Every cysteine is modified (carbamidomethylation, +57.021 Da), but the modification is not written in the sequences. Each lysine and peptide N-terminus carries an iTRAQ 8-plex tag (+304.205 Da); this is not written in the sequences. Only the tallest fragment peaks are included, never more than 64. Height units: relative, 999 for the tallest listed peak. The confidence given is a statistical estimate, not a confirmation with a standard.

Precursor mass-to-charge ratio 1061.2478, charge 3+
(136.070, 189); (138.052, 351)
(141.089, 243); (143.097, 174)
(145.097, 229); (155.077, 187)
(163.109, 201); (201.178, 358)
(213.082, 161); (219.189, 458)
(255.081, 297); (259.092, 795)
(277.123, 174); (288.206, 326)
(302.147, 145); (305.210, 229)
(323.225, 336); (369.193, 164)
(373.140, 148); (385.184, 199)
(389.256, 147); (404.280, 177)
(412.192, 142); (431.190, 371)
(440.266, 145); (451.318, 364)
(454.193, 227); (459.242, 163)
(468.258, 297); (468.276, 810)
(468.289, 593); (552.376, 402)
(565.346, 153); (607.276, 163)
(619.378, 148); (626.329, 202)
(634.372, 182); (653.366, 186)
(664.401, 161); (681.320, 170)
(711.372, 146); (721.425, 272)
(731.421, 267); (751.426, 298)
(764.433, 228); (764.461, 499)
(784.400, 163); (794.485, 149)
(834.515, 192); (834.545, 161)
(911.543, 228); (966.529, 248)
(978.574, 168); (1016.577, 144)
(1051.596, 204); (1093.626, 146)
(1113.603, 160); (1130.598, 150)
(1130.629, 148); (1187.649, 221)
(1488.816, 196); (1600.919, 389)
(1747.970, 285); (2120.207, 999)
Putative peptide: YPVGISGDGTVTELPGFEFFPDTK, 0.90
PTMs: only the fixed ones
Elemental formula: C134[13C]14H221N31[15N]2O44
Monoisotopic mass: 3180.6481 Da
Precursor neutral mass: 3180.722 Da
Explained peaks:
451.318,y1+
468.276,b1+
552.376,y2+
664.401,b3+
721.425,b4+
764.433,y4+
834.515,b5+
978.574,b7+
1187.649,y7+

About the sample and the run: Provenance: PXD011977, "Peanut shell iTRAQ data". The analysed material came from Arachis hypogaea. Experimental condition: run type: fraction series; material: shell; extract: high-pH reversed-phase peptide fraction; itraq channels: mixed treatment conditions. Peptides were generated by digestion with trypsin. MS instrument: TripleTOF 5600.